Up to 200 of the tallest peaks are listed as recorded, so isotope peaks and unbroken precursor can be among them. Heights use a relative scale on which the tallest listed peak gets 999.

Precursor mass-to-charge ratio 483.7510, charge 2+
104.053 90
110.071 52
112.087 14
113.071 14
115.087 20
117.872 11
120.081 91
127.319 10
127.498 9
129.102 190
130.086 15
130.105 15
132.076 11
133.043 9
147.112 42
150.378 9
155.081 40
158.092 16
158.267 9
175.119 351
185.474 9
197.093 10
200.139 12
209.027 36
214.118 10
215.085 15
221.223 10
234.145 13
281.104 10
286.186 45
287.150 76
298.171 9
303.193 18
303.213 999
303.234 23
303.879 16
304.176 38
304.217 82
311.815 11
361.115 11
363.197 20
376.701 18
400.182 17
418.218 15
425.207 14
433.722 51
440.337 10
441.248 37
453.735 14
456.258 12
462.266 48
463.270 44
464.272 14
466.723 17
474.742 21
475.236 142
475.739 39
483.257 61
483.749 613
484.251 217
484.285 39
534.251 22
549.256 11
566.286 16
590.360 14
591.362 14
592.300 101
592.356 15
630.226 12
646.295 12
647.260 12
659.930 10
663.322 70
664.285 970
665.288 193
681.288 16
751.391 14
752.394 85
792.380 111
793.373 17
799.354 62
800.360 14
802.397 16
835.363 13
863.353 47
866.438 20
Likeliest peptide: FRNMDKR (confidence 0.98)
Mods: none
Monoisotopic mass: 965.4865 Da
Precursor mass error: +1.0 ppm
Cleavages seen: 5 of 6
Protein match: Actin-related protein 2/3 complex subunit 1A (ARPC1A, Q92747)
Location: 303-309
Measured neutral mass: 965.487 Da
Residues whose order the peaks leave open: F1-R2
Annotated peaks: immonium M 104.05, immonium R-NH3 112.09, immonium F 120.08, y1-NH3 158.09, y1 175.12, y2-NH3 286.19, b2-NH3 287.15, y2 303.21, b2 304.18, internal-NMD 361.12, b3 418.22, precursor-H2O++ 474.74, precursor-NH3++ 475.24, precursor-NH3++ 13C 475.74, precursor++ 483.75, precursor++ 13C 484.25, b4 549.26, y5-NH3 646.30, b5-NH3 647.26, y5 663.32, b5 664.29, b5 13C 665.29, b6 792.38, y6-NH3 802.40

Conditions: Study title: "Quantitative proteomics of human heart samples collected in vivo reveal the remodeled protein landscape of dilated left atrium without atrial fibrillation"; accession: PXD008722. Sample species: Homo sapiens. The sample: material: right atrium biopsy; clinical group: mitral valve regurgitation; fraction: 11. The digest was prepared with trypsin. Peptides were fragmented with HCD and the spectra were recorded on Q Exactive.